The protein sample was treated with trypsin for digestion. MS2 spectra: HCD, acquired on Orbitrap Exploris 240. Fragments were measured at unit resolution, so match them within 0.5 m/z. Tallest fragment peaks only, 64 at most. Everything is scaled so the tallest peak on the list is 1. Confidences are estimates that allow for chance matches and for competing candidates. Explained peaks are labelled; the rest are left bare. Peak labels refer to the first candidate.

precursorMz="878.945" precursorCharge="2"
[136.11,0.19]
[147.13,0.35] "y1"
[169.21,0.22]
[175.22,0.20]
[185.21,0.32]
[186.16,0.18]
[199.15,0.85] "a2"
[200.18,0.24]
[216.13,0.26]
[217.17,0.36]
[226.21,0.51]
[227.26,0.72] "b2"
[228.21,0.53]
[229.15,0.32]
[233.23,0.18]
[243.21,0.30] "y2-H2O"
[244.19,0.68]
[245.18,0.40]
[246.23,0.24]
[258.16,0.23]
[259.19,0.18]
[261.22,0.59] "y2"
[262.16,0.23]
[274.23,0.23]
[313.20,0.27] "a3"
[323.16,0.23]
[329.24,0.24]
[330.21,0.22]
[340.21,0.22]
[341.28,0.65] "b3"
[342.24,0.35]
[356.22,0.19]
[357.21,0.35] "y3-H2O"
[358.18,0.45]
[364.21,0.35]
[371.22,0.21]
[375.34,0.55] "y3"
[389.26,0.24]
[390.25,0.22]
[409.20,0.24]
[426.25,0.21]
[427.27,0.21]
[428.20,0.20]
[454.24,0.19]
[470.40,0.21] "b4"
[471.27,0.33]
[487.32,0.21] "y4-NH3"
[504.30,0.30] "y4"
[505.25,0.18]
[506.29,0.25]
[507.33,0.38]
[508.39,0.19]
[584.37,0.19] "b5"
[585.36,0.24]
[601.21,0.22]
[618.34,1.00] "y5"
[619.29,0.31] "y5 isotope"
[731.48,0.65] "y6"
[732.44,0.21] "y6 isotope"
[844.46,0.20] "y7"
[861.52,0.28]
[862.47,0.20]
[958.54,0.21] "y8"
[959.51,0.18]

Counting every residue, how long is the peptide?
15 residues long.

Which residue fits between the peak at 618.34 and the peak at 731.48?
Measured gap 113.14 versus residue mass 113.08: a match to leucine or isoleucine (L/I).

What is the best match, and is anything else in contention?
ILNENSQNIINENNK
Probability: 99%

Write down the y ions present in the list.
y1, y2, y3, y4, y5, y6, y7 and y8.

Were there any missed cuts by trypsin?
No.

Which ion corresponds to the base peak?
The ion y5 accounts for m/z 618.34: the last 5 residues (NENNK), charge 1+.

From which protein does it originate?
Chromatin assembly factor 1 subunit B (551918, A0A7M7R8C0), residues 443 to 457.